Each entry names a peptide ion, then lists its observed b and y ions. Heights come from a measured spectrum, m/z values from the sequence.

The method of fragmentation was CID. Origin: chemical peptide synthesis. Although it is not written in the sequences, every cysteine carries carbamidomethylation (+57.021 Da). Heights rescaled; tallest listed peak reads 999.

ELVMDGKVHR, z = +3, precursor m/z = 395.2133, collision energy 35
421.719[999][y7^2] 356.198[638][y6^2] 471.253[527][y8^2] 298.685[250][y5^2]

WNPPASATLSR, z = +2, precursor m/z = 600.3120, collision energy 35
450.251[999][y9^2] 899.495[300][y9] 301.130[80][b2] 802.442[40][y8] 507.272[20][y10^2]

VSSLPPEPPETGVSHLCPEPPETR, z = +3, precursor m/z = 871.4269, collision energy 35
1113.528[999][y20^2] 951.954[151][y17^2] 1065.002[151][y19^2] 854.902[45][y15^2] 710.372[30][b7] 387.224[15][b4]
599.315[15][y5] 807.425[15][b8] 814.420[15][b16^2] 825.410[15][y7] 1213.586[15][y22^2]

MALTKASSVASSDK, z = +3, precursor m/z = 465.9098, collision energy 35
632.841[999][y13^2] 597.322[949][y12^2] 507.241[260][y5] 540.780[260][y11^2] 436.204[170][y4] 203.085[160][b2]
175.090[130][y3^2] 316.169[50][b3] 445.244[50][b9^2] 490.256[50][y10^2] 606.309[40][y6] 254.124[30][y5^2]
790.413[30][b8] 303.658[20][y6^2] 349.172[20][y3] 417.217[20][b4] 480.763[20][b10^2] 545.312[20][b5]
616.349[20][b6] 625.308[20][b13^2] 693.341[20][y7] 851.411[20][y9] 889.481[20][b9] 703.381[10][b7]
780.373[10][y8]

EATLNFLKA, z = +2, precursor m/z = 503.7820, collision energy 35
218.150[999][y2] 478.302[884][y4] 592.345[852][y5] 331.234[328][y3] 403.742[311][y7^2] 806.477[279][y7]
789.414[262][b7] 705.429[229][y6] 459.258[197][b8^2] 201.087[147][b2] 676.330[82][b6] 415.219[49][b4]
302.135[33][b3] 353.218[33][y6^2] 529.262[33][b5] 439.261[16][y8^2]

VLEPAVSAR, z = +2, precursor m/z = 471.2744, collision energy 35
600.346[999][y6] 729.389[539][y7] 213.160[380][b2] 342.202[350][b3] 365.198[170][y7^2] 333.188[140][y3]
300.677[70][y6^2] 609.361[40][b6] 421.740[30][y8^2] 432.257[30][y4] 246.156[20][y2] 252.150[20][y5^2]
503.294[20][y5] 510.292[10][b5] 842.473[10][y8]

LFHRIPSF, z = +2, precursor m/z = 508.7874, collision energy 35
378.711[999][y6^2] 667.404[340][b5] 452.245[290][y7^2] 756.415[260][y6] 426.248[240][b7^2] 261.160[230][b2]
350.171[230][y3] 619.356[110][y5] 851.489[110][b7] 166.086[80][y1] 398.219[80][b3] 554.320[80][b4]
463.255[70][y4] 382.732[50][b6^2] 253.118[30][y2]

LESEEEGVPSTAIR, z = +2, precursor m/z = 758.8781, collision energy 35
644.373[999][y6] 873.384[480][b8] 800.462[160][y8] 929.505[80][y9] 717.294[50][b6] 743.441[50][y7]
1058.548[40][y10] 637.815[30][y12^2] 1274.622[30][y12] 588.251[20][b5] 774.315[20][b7] 359.240[10][y3]
459.209[10][b4] 460.288[10][y4] 547.320[10][y5] 1342.637[10][b13]

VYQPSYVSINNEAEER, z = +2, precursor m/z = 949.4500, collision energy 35
1507.702[999][y13] 1061.486[779][y9] 754.355[589][y13^2] 1160.554[380][y10] 818.384[360][y14^2] 861.370[350][y7]
837.414[320][b7] 738.346[150][b6] 974.454[120][y8] 391.198[110][b3] 1037.530[90][b9] 1323.618[90][y11]
747.327[80][y6] 504.241[50][y4] 924.446[40][b8] 433.204[30][y3] 633.284[30][y5] 899.916[30][y15^2]
1151.573[30][b10] 1410.650[30][y12] 304.162[20][y2] 575.282[20][b5] 1265.616[20][b11] 1394.659[20][b12]
1465.696[20][b13] 1594.738[20][b14] 1723.781[20][b15]

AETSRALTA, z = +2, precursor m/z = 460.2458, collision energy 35
415.722[999][b8^2] 729.389[759][b7] 719.405[470][y7] 191.103[390][y2] 201.087[220][b2] 618.357[110][y6]
360.206[90][y7^2] 302.135[80][b3] 545.268[70][b5] 616.305[70][b6] 389.167[50][b4] 365.198[40][b7^2]
375.224[40][y4] 424.727[40][y8^2] 304.187[30][y3] 830.437[30][b8] 531.325[20][y5]